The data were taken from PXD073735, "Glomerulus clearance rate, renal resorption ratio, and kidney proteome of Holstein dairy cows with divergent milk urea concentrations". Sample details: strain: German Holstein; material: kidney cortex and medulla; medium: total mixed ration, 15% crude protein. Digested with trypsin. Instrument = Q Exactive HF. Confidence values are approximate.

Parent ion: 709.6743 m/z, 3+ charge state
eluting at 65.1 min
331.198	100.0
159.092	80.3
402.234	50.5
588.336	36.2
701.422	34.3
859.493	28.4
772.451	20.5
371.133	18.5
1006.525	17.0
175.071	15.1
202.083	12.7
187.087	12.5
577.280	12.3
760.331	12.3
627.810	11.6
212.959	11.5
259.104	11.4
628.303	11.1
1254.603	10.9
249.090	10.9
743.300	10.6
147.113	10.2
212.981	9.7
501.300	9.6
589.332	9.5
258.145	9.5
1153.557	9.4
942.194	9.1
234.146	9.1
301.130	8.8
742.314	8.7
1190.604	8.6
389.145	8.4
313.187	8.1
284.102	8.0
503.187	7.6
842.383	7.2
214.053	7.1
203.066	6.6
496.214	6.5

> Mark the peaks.
y1 +K 147.11, y2 +S 234.15, y3 +P 331.20, y4 +A 402.23, y5 +V 501.30, y6 +S 588.34, y7 +L 701.42, y8 +A 772.45, y9 +S 859.49, y10 +M(ox) 1006.53, y11 +M(ox) 1153.56, y11^2 577.28, y12 +T 1254.60, y12^2 627.81, b2 +DS 203.07, b3 +W 389.15, b4 +N 503.19, b7 +SGI 760.33, y3-H2O 313.19, y12-CH4SO 1190.60, b3-H2O 371.13, b7-H2O 742.31, b7-NH3 743.30, a2 175.07, internal NS 202.08, internal TM(ox) 249.09, internal SGI 258.15, internal NSG 259.10, internal WN 301.13, imm W 159.09

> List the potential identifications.
DSWNSGIITM(ox)M(ox)SALSVAPSK, 0.99

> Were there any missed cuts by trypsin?
None present.

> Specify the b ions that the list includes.
b2, b3, b4 and b7.